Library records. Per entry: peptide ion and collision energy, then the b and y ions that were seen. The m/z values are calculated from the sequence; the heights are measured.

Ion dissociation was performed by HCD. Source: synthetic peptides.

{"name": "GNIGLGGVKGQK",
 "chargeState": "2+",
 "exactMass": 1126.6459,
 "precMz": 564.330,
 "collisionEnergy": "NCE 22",
 "ions": {"981.5476": [18, "b11"], "956.5887": [8, "y10"], "853.4890": [4, "b10"], "843.5047": [86, "y9"], "796.4676": [5, "b9"], "786.4832": [23, "y8"], "673.3992": [100, "y7"], "668.3726": [9, "b8"], "616.3777": [17, "y6"], "569.3042": [2, "b7"], "559.3562": [3, "y5"], "535.8195": [7, "y11^2"], "512.2827": [3, "b6"], "478.7980": [61, "y10^2"], "460.2878": [7, "y4"], "455.2613": [26, "b5"], "422.2560": [35, "y9^2"], "393.7452": [3, "y8^2"], "342.1772": [22, "b4"], "332.1928": [19, "y3"], "285.1557": [21, "b3"], "172.0717": [32, "b2"], "147.1128": [13, "y1"]}}

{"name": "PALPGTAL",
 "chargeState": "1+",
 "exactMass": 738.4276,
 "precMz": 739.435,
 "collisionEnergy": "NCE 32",
 "ions": {"608.3402": [4, "b7"], "571.3450": [12, "y6"], "537.3031": [5, "b6"], "458.2609": [100, "y5"], "436.2554": [3, "b5"], "379.2340": [3, "b4"], "361.2082": [2, "y4"], "304.1867": [3, "y3"], "282.1812": [10, "b3"], "203.1390": [2, "y2"], "169.0972": [16, "b2"]}}

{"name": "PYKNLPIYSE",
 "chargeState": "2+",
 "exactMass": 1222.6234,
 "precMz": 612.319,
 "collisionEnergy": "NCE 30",
 "ions": {"1126.5779": [11, "y9"], "1076.5775": [3, "b9"], "989.5455": [23, "b8"], "963.5146": [18, "y8"], "835.4196": [2, "y7"], "826.4822": [39, "b7"], "721.3767": [5, "y6"], "713.3981": [9, "b6"], "616.3453": [50, "b5"], "608.2926": [42, "y5"], "538.7924": [9, "b9^2"], "511.2399": [2, "y4"], "503.2613": [14, "b4"], "495.2764": [14, "b8^2"], "482.2609": [7, "y8^2"], "413.7447": [13, "b7^2"], "398.1558": [33, "y3"], "389.2183": [17, "b3"], "357.2027": [10, "b6^2"], "261.1234": [13, "b2"], "235.0925": [100, "y2"], "148.0604": [43, "y1"]}}

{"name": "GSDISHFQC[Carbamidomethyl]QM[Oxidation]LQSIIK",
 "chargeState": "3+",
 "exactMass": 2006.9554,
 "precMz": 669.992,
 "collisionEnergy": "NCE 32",
 "ions": {"1411.7073": [5, "y11"], "1307.5143": [5, "b11"], "1264.6388": [9, "y10"], "1160.4789": [10, "b10"], "1136.5802": [14, "y9"], "1032.4204": [16, "b9"], "976.5496": [18, "y8"], "932.4583": [31, "y15^2"], "874.9448": [12, "y14^2"], "872.3897": [59, "b8"], "848.4910": [56, "y7"], "818.4027": [36, "y13^2"], "774.8867": [13, "y12^2"], "744.3311": [32, "b7"], "701.4556": [100, "y6"], "654.2608": [17, "b11^2"], "597.2627": [23, "b6"], "588.3715": [60, "y5"], "580.7431": [13, "b10^2"], "568.7938": [11, "y9^2"], "516.7138": [14, "b9^2"], "488.7784": [3, "y8^2"], "460.3130": [74, "y4"], "436.6985": [10, "b8^2"], "373.2809": [19, "y3"], "373.1718": [18, "b4"], "260.1969": [79, "y2"], "260.0877": [58, "b3"], "147.1128": [82, "y1"], "145.0608": [48, "b2"]}}